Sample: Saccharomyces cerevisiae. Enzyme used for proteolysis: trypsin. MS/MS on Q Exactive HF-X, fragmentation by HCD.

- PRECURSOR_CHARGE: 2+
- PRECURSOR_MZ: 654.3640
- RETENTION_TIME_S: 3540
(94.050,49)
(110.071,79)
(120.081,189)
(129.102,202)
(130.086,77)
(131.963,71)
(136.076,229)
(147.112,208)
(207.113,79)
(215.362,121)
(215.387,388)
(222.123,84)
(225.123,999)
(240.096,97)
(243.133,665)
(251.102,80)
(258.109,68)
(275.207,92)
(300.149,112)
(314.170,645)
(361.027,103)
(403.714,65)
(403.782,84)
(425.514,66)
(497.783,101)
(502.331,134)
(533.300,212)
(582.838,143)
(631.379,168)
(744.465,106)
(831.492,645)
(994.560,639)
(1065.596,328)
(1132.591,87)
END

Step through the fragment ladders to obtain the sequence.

With a charge of 2+, the precursor at m/z 654.3640 amounts to 1306.713 Da as a neutral molecule.

y fragments, read from the C-terminus, starting with one water and one proton (19.018):
y1 147.112: +128.094 = K
y2 275.207: +128.095 = K
y4 502.331: +227.124 = possibly A + R, or L/I + N, or Q + V (order not shown)
y5 631.379: +129.048 = E
y6 744.465: +113.086 = L/I
y7 831.492: +87.027 = S
y8 994.560: +163.068 = Y
y9 1065.596: +71.036 = A
The whole peptide (MH+) lies 242.12 above the last y ion, matching possibly E + L/I, or K + N (order not shown)

The b ladder begins at 1.007 (a proton) and is read from the N-terminus:
b2 243.133: +242.126 = possibly E + L/I, or K + N (order not shown)
b3 314.170: +71.037 = A

That gives [242.126 Da]AYSLE[227.124 Da]KK; these steps do not settle the rest. Read L as L or I.

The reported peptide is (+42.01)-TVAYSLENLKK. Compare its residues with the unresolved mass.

242.126 Da is (+42.01)-TV, whose residues add up to 242.127.
227.124 Da is NL, whose residues add up to 227.127.
Whole peptide: calculated 1306.713 Da, measured 1306.713.

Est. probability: 0.99
Explained peaks: y1 (147.112), y2 (275.207), y4 (502.331), y5 (631.379), y6 (744.465), y7 (831.492), y8 (994.560), y8 2+ (497.783), y9 (1065.596), y9 2+ (533.300), y10 2+ (582.838), b2 (243.133), b3 (314.170), y1-H2O (129.102), y1-NH3 (130.086), b2-H2O (225.123), int. YS (251.102), imm(Y) (136.076)